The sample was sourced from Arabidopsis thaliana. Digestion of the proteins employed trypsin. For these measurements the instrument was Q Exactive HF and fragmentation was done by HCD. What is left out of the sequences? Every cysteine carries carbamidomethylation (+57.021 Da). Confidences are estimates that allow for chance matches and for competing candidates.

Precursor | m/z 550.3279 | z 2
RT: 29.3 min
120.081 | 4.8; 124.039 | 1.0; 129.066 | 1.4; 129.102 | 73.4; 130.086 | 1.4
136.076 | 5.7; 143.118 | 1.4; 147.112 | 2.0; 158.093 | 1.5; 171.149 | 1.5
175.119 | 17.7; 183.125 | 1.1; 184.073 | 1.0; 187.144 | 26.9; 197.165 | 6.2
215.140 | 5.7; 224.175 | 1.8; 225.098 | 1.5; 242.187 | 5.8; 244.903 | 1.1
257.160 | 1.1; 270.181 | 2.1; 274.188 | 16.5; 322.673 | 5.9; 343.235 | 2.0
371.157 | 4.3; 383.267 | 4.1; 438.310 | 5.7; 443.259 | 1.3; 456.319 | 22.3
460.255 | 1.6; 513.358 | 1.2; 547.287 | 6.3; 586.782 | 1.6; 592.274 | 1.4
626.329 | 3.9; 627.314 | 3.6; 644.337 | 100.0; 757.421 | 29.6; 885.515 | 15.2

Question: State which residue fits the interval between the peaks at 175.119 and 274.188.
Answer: Between the peaks lies a gap of 99.069, matching valine (V), for which the residue mass is 99.068.

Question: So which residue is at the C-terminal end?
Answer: The residue is arginine (R).

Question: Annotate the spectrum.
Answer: 175.12 y_1 +R; 274.19 y_2 +V; 460.26 y_4 +GE; 547.29 y_5 +S; 644.34 y_6 +P; 322.67 y_6²⁺; 757.42 y_7 +L; 885.52 y_8 +K; 443.26 y_8²⁺; 215.14 b_2 +TL; 343.24 b_3 +K; 456.32 b_4 +L; 158.09 y_1-NH3; 257.16 y_2-NH3; 626.33 y_6-H2O; 627.31 y_6-NH3; 438.31 b_4-H2O; 187.14 a_2; 242.19 internal LK; 371.16 internal PSGE

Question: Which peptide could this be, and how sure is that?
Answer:
1. TLKLPSGEVR - 0.99

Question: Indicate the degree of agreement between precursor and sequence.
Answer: From the calculated m/z, 550.3271, an error of +1.4 ppm follows.

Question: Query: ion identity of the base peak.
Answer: m/z: 644.337 | Ion: y_6 | Description: the last 6 residues (PSGEVR), charge 1+

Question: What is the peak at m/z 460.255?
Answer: The ion observed at m/z 460.255 is y_4. It represents the last 4 residues (GEVR), charge 1+.

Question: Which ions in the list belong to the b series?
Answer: b2, b3 and b4.